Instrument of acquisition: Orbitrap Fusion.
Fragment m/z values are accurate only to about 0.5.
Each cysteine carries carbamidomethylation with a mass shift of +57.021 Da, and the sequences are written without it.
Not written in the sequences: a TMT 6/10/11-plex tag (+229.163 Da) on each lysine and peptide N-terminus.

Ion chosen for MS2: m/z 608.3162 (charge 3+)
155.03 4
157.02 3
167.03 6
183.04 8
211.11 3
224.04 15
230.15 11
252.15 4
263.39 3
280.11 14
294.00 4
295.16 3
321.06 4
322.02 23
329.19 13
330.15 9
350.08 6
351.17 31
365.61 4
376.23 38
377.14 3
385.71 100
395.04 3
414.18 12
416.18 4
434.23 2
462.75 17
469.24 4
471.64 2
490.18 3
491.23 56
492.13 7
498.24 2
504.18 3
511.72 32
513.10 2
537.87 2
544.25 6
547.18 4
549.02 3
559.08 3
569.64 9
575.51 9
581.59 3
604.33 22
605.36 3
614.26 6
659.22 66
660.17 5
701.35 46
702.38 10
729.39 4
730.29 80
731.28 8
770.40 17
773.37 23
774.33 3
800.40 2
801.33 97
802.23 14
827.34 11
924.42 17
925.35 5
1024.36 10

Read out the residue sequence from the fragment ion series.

The precursor m/z of 608.3162 at charge 3+ translates to a neutral mass of 1821.927 Da.

y ions, from the C-terminus, starting at water plus a proton (19.018):
y1 376.23: +357.21 = K(+229.16)
y2 491.23: +115.00 = D
y3 604.33: +113.10 = L/I
y4 701.35: +97.02 = P
Last y -> MH+ (whole peptide): 1121.58 = an unread stretch

Reading the b ions from the N-terminus, with a proton (1.007) as the start:
b1 329.19: +328.18 = V with the terminal +229.16
b2 416.18: +86.99 = S
b3 544.25: +128.07 = Q
b4 659.22: +114.97 = D
b5 730.29: +71.07 = A
b6 801.33: +71.04 = A

Given the precursor mass, the b ion at 801.33 and the y ion at 701.35 break bonds that are 321.26 apart: an unread stretch

So far the sequence reads VSQDAA(321.26 Da)PLDK, with masses in place of the unread parts. Mass does not tell L from I, so L stands for either.

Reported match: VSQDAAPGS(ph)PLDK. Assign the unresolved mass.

The gap of 321.26 is PGS(ph), calculated 321.073.
Calculated mass 1821.928 Da; observed 1821.927 Da.

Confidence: 99%
Interpreted peaks:
| m/z | ion |
|---|---|
| 329.19 | b1 |
| 351.17 | y4(2+) |
| 376.23 | y1 |
| 377.14 | y1+i |
| 385.71 | y5-H3PO4(2+) |
| 414.18 | y6-H3PO4(2+) |
| 416.18 | b2 |
| 462.75 | y7-H3PO4(2+) |
| 469.24 | b8-H2O(2+) |
| 491.23 | y2 |
| 492.13 | y2+i |
| 498.24 | y8-H3PO4(2+) |
| 511.72 | y7(2+) |
| 544.25 | b3 |
| 547.18 | y8(2+) |
| 575.51 | precursor-H3PO4(3+) |
| 604.33 | y3 |
| 605.36 | y3+i |
| 659.22 | b4 |
| 660.17 | b4+i |
| 701.35 | y4 |
| 702.38 | y4+i |
| 730.29 | b5 |
| 731.28 | b5+i |
| 770.40 | y5-H3PO4 |
| 773.37 | a6 |
| 801.33 | b6 |
| 802.23 | b6+i |
| 827.34 | y6-H3PO4 |
| 924.42 | y7-H3PO4 |
| 1024.36 | b9-H3PO4 |